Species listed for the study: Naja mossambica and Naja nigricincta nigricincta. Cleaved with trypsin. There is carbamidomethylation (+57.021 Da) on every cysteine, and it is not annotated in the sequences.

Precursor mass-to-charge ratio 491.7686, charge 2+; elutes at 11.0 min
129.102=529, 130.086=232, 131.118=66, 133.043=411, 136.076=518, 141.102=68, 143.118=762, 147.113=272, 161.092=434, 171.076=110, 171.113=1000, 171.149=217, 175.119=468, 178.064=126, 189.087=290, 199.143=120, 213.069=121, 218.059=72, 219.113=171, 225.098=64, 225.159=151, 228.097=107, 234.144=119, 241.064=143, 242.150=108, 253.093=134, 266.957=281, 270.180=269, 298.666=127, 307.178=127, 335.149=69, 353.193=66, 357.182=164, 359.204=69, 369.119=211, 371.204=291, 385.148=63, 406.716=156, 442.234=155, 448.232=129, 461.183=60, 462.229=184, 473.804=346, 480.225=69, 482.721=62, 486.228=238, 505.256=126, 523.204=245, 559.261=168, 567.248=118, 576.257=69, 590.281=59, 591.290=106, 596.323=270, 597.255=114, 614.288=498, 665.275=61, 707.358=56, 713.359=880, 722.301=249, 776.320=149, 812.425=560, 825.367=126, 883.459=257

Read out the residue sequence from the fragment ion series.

The precursor ion (m/z 491.7686, charge 2+) has a neutral mass of 981.523 Da.

y ions read from the C-terminal end; the starting point is water plus a proton (19.018):
y1 147.113: +128.095 = K
y2 234.144: +87.031 = S
y3 371.204: +137.060 = H
y4 486.228: +115.024 = D
y5 614.288: +128.060 = Q
y6 713.359: +99.071 = V
y7 812.425: +99.066 = V
y8 883.459: +71.034 = A
Between the last y ion and the whole peptide (MH+): 99.07 = V

b fragments, read from the N-terminus, starting with one proton (1.007):
b2 171.113: +170.106 = a gap consistent with A + V, or G + L/I
b3 270.180: +99.067 = V

The match is the peptide VAVVQDHSK. Its calculated mass is 981.524 Da.

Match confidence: almost certain, 99%
Fragment ions: b(2) (171.113); y(6) (713.359); a(2) (143.118); y(7) (812.425); y(1)-H2O (129.102); y(5) (614.288); y(3) (371.204); y(1) (147.113); b(3) (270.180); y(8) (883.459); y(4) (486.228); y(1)-NH3 (130.086); VV-CO internal (171.149); y(6)++ (357.182); y(7)++ (406.716); y(8)++ (442.234); DH internal (253.093); VV internal (199.143); y(2) (234.144); y(3)-H2O (353.193); HS internal (225.098)